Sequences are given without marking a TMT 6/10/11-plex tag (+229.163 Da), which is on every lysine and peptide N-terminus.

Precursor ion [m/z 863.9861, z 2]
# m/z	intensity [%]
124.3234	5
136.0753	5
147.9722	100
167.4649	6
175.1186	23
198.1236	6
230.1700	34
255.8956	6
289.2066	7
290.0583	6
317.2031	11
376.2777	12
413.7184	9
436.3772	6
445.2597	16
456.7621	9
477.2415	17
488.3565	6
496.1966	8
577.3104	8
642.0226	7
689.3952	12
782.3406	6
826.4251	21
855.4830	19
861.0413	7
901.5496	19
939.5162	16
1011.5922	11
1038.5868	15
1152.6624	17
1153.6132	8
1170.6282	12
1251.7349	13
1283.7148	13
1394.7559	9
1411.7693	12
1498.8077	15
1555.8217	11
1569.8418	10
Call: none found
Neutral mass: 1725.958 Da

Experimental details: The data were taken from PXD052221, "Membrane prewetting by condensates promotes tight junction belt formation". The material is from Canis lupus familiaris. Sample conditions: strain: MDCK-II. The proteins had been digested by trypsin. The spectra were recorded on Orbitrap Fusion Lumos.